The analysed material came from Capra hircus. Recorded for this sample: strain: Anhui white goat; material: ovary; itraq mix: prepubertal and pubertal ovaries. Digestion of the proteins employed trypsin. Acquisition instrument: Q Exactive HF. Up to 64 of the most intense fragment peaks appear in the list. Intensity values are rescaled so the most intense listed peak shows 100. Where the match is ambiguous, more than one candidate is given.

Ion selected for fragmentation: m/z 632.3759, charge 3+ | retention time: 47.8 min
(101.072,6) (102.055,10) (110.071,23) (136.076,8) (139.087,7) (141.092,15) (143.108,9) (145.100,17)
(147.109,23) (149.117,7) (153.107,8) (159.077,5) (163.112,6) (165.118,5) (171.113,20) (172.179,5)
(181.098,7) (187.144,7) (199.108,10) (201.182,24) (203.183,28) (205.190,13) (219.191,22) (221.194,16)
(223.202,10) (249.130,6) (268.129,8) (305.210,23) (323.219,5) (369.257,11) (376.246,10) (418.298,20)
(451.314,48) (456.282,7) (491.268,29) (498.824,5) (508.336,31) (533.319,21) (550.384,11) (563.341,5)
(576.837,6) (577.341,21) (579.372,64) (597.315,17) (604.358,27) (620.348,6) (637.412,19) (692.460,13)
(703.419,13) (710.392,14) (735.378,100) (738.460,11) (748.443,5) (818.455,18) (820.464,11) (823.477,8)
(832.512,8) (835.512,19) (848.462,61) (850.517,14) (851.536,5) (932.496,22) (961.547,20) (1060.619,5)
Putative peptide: (+304.21)-LDSDLIVPTSVK(+304.21)
Reliability: confident
Competing matches: nothing close
Mods: an iTRAQ 8-plex tag on the N-terminus and an iTRAQ 8-plex tag on K12
Molecular formula: C71[13C]14H147N19[15N]2O26
Explained intensity: 35%
Cleavages seen: 11 of 11
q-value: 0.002
Neutral mass: 1894.106 Da
Residues the ladder does not order: none
Annotation:
735.378: b4
848.462: b5
451.314: y1
305.210: whole tag
533.319: b2
961.547: b6
418.298: b1
637.412: y3
835.512: y5
738.460: y4
820.464: a5
550.384: y2
620.348: b3
1060.619: b7